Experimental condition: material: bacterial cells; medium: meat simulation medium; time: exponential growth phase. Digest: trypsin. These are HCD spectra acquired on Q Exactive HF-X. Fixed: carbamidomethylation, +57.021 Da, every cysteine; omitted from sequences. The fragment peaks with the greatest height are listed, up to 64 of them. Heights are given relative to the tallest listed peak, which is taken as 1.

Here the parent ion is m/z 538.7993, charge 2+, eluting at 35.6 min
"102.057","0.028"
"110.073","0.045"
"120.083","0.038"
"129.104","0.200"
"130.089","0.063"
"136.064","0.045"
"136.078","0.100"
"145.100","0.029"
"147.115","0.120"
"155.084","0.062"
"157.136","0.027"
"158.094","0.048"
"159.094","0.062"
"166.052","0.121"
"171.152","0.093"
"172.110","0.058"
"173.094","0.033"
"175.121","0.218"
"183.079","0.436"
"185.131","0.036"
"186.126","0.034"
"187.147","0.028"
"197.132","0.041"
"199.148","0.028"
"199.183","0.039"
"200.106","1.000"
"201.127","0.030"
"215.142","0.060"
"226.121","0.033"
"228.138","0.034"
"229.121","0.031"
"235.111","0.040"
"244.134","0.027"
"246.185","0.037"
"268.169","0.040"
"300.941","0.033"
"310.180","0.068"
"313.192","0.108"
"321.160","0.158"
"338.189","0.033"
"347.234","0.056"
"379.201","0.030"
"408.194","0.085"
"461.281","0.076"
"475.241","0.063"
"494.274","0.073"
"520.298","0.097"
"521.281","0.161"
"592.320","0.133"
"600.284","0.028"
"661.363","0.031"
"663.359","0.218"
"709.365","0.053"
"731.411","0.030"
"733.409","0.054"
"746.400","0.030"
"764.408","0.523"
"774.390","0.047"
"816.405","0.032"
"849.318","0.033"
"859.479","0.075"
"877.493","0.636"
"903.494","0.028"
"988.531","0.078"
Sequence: AQLTAMNTVK
Confidence: very high
Elemental formula: C45H81N13O15S
Calculated mass: 1075.5696 Da
Error: +13.4 ppm
Explained intensity: 65%
Bond coverage: 8 of 9
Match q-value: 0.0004
Organism: Brochothrix thermosphacta
Observed mass: 1075.584 Da
Residues whose order the peaks leave open: A1-Q2
Peak assignments: 200.11 -> b2 | 877.49 -> y8 | 764.41 -> y7 | 183.08 -> b2-NH3 | 663.36 -> y6 | 129.10 -> y1-H2O | 592.32 -> y5 | 147.12 -> y1 | 313.19 -> b3 | 988.53 -> y9-NH3 | 461.28 -> y4 | 859.48 -> y8-H2O | 494.27 -> y9-H2O 2+ | 130.09 -> y1-NH3 | 155.08 -> internal TA-H2O | 215.14 -> internal LT | 172.11 -> a2 | 347.23 -> y3 | 197.13 -> internal LT-H2O | 246.19 -> y2 | 173.09 -> internal TA | 746.40 -> y7-H2O | 201.13 -> internal TV | 145.10 -> internal TA-CO | 187.15 -> internal LT-CO